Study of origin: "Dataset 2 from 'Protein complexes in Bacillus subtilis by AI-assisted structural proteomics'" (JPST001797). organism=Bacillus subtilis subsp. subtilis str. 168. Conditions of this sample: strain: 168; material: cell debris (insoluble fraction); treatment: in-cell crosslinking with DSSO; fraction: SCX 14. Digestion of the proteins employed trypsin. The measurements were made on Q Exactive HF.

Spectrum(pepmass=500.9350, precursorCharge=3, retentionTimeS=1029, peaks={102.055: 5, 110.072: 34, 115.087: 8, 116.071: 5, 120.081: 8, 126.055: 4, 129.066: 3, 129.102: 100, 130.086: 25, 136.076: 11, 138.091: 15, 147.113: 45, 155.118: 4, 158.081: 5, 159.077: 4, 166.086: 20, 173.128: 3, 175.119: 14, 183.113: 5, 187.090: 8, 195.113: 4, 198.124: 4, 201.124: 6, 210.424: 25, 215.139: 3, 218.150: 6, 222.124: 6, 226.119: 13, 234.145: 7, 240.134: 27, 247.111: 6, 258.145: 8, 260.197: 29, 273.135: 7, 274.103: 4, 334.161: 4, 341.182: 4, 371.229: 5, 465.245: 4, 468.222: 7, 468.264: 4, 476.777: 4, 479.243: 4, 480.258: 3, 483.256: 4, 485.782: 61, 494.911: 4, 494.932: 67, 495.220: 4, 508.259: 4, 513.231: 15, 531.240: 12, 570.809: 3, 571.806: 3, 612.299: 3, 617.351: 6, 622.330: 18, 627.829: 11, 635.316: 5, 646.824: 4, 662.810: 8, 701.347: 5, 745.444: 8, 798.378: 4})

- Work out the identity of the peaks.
  102.055 → a1
129.102 → y1-H2O
130.086 → y1-NH3
147.113 → y1
159.077 → internal TG
198.124 → internal PQ-CO
226.119 → internal PQ
240.134 → b2-H2O
258.145 → b2
260.197 → y2
274.103 → internal TGD
341.182 → b3-H2O
371.229 → y3-H2O
476.777 → y8-H2O^2
483.256 → internal PQKE
485.782 → y8^2
494.932 → precursor-H2O^3
513.231 → b5-H2O
531.240 → b5
571.806 → y10^2
612.299 → b11-H2O^2
617.351 → y5
622.330 → y11^2
745.444 → y6

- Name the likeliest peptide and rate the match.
  1. EKTGDPQKEVEIK (prob. 99%)

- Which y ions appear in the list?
  y1, y2, y5, y6, y8, y10 and y11.

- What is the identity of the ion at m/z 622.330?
  That's y11^2 at m/z 622.330, in other words the last 11 residues (TGDPQKEVEIK), charge 2+.